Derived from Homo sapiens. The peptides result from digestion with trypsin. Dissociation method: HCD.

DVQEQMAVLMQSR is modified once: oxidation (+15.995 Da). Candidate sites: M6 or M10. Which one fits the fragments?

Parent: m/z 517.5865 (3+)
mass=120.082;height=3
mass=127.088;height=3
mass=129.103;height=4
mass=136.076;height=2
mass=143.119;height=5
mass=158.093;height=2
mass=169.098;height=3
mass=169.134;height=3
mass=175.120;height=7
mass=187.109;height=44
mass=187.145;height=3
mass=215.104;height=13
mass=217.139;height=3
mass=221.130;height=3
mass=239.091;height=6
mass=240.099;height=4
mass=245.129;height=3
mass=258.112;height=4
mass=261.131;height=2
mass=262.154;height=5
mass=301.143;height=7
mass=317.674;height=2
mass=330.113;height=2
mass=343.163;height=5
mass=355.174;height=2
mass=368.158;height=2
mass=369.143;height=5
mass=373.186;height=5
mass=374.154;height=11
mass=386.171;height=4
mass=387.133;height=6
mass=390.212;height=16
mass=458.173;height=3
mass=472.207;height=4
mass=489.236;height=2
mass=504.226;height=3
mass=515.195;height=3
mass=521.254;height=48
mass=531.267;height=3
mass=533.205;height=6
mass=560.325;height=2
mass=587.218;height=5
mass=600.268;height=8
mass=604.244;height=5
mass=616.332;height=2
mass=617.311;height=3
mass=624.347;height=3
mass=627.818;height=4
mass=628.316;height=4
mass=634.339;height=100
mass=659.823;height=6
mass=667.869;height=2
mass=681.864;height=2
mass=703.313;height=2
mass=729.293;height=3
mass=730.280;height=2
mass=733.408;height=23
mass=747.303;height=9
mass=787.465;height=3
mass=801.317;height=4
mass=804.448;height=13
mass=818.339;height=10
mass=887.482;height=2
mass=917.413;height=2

With the modification at M6, the peptide reads DVQEQM(ox)AVLMQSR. There is a fit between y_4 at 521.254, y_5 at 634.339 and y_6 at 733.408 and M6, and none between y_4 at 521.254, y_5 at 634.339 and y_6 at 733.408 and M10.

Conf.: very strong
Peak assignments:
158.093,y_1-NH3
175.120,y_1
187.109,a_2
215.104,b_2
240.099,internal QE-H2O
245.129,y_2-NH3
258.112,internal QE
261.131,y_4++
262.154,y_2
317.674,y_5++
343.163,b_3
368.158,internal QEQ-H2O
373.186,y_3-NH3
386.171,internal QEQ
390.212,y_3
472.207,b_4
504.226,y_4-NH3
521.254,y_4
531.267,y_9-H2O++
533.205,internal QEQM(ox)
600.268,b_5
616.332,y_5-H2O
617.311,y_5-NH3
634.339,y_5
659.823,y_11-H2O++
729.293,b_6-H2O
730.280,b_6-NH3
733.408,y_6
747.303,b_6
801.317,b_7-NH3
804.448,y_7
818.339,b_7
887.482,y_8-CH4SO
917.413,b_8